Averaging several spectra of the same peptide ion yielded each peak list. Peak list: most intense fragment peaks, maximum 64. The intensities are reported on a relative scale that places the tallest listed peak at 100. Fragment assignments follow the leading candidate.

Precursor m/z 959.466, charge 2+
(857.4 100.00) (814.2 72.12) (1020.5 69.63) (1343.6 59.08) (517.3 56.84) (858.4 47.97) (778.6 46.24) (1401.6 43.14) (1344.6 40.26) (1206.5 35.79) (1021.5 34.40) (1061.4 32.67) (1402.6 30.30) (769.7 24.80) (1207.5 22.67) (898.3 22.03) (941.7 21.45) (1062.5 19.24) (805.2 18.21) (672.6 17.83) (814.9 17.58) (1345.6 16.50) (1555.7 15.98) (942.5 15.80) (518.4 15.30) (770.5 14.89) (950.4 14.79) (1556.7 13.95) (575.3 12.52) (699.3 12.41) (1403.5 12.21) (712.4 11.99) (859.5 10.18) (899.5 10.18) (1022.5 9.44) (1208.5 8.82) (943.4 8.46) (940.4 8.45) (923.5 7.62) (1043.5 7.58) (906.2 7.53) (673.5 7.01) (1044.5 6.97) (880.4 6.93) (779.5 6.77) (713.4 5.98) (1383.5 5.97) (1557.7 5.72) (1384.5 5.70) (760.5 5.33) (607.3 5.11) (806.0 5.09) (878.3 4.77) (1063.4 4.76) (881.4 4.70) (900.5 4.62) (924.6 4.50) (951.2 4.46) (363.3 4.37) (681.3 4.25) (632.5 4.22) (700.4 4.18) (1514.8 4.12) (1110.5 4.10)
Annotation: 363.3 b3; 517.3 y4; 518.4 y4 M+1; 575.3 b5; 672.6 y10++; 712.4 b6; 713.4 b6 M+1; 760.5 y6; 778.6 y12++; 814.2 y13++; 857.4 y7; 858.4 y7 M+1; 880.4 b7-H2O; 898.3 b7; 950.4 precursor-H2O++; 1020.5 y8; 1021.5 y8 M+1; 1043.5 b8-H2O; 1061.4 b8; 1062.5 b8 M+1; 1206.5 y9; 1207.5 y9 M+1; 1343.6 y10; 1344.6 y10 M+1; 1383.5 b11-H2O; 1401.6 b11; 1402.6 b11 M+1; 1514.8 b12; 1555.7 y12; 1556.7 y12 M+1
Call: YKAPDHWYPQDLQTR, 0.99
Formula: C88H124N24O25
Monoisotopic mass: 1916.9169 Da
Explained intensity: 74%
Bond coverage: 9 of 14

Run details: The sample is from Rattus norvegicus. Fragmentation was done with CID. Expect fragment mass errors of up to 0.5 m/z.